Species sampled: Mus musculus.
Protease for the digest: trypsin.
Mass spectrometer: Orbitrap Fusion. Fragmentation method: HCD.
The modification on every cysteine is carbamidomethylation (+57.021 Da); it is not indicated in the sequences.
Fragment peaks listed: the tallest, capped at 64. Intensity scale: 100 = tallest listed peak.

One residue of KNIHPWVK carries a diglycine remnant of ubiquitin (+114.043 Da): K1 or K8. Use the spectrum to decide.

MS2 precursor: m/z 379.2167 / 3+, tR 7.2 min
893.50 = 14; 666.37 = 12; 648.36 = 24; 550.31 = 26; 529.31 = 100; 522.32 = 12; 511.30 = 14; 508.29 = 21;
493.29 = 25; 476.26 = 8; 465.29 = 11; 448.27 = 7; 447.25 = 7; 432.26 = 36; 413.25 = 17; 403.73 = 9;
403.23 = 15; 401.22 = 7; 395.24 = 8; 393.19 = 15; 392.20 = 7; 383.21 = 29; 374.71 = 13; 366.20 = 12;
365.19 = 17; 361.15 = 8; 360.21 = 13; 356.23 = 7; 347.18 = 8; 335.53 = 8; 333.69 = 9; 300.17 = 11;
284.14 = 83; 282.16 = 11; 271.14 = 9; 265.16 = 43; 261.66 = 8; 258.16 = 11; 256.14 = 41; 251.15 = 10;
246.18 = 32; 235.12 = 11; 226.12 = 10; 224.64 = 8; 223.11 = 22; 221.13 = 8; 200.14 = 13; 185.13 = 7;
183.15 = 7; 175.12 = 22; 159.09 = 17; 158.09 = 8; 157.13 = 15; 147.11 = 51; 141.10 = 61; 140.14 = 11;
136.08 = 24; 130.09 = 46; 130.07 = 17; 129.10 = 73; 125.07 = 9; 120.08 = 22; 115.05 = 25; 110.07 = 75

Evidence: y1 at 147.11, y4^2+ at 265.16 and y4 at 529.31. Fits K1. Does not fit K8. The modification is on K1: K(+114.04)NIHPWVK.

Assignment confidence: 0.99
Peak labels:
* 529.31 = y4
* 110.07 = immonium H
* 129.10 = y1-H2O
* 147.11 = y1
* 130.09 = y1-NH3
* 265.16 = y4^2+
* 432.26 = y3
* 246.18 = y2
* 383.21 = int. PWV
* 365.19 = int. NIH
* 159.09 = immonium W
* 511.30 = y4-H2O
* 893.50 = y7
* 666.37 = y5
* 333.69 = y5^2+
* 447.25 = y7^2+